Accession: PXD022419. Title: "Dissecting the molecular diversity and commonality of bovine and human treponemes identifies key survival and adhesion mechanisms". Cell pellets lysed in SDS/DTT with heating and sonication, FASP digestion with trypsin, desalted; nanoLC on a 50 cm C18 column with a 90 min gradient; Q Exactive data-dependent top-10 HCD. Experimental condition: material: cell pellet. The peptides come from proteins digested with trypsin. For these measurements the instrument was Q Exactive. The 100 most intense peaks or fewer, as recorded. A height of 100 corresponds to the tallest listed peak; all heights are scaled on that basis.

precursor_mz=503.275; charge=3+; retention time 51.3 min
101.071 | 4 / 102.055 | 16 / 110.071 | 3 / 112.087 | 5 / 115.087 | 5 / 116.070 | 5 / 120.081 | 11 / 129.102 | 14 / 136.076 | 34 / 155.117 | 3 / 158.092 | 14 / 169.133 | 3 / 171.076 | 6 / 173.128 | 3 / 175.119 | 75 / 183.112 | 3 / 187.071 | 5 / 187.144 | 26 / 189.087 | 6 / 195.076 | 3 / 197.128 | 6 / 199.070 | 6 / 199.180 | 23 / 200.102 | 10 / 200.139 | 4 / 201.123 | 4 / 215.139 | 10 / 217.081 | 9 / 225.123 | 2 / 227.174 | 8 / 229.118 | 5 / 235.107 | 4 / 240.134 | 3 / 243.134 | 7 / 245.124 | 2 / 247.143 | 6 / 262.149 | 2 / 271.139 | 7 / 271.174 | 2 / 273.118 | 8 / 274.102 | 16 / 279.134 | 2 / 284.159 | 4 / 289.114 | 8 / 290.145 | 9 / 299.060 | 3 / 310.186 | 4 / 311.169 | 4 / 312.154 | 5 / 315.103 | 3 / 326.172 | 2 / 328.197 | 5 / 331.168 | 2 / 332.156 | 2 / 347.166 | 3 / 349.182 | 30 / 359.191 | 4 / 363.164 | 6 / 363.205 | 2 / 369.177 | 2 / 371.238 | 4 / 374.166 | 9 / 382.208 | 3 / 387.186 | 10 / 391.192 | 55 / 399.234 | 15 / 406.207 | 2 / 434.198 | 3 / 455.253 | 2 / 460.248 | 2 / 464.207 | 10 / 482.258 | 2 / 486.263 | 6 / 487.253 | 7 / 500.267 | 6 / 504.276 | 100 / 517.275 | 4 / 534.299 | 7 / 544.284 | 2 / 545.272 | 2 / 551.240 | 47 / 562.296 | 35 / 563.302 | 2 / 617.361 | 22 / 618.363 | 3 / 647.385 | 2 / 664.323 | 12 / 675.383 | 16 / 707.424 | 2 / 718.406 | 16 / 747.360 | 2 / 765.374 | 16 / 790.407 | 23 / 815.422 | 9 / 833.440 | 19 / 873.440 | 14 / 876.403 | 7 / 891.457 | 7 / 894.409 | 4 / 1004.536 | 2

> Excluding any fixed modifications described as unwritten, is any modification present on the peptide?
No, nothing to report.

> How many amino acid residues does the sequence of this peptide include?
13 residues in total.

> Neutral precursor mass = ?
In daltons, 1506.803, from (m/z − 1.00728) × 3.

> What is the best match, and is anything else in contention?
{"KAQAYIDTLLTDR": "firm"}

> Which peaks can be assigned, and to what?
y1 (175.119); y2 (290.145); y3 (391.192); y5 (617.361); y6 (718.406); y7 (833.440); b2 (200.139); b3 (328.197); b4 (399.234); b5 (562.296); b6 (675.383); b7 (790.407); b8 (891.457); b9 (1004.536); y1-17 (158.092); y2-17 (273.118); y3-17 (374.166); y4-18 (486.263); y4-17 (487.253); y7-18 (815.422); b2-17 (183.112); b3-18 (310.186); b3-17 (311.169); b4-17 (382.208); b5-18 (544.284); b5-17 (545.272); b8-18 (873.440); a4 (371.238); a5 (534.299); a6 (647.385); int. TL-28 (187.144); int. DT-28 (189.087); int. TL-18 (197.128); int. DT-18 (199.070); int. LL-28 (199.180); int. AQ (200.102); int. ID-28 (201.123); int. TL (215.139); int. DT (217.081); int. LL (227.174); int. ID (229.118); int. AY (235.107); int. AQA (271.139); int. QAY (363.164); Q immonium (101.071); R-17 immonium (112.087); Y immonium (136.076); b5 13C (563.302); y5 13C (618.363)

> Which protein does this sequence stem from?
GumN family protein (HMPREF9195_02336, A0AA87TDW6, Treponema medium), residues 262 to 274.

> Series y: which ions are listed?
y1, y2, y3, y5, y6 and y7.

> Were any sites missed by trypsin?
1 skipped, after K1.

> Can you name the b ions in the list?
b2, b3, b4, b5, b6, b7, b8 and b9.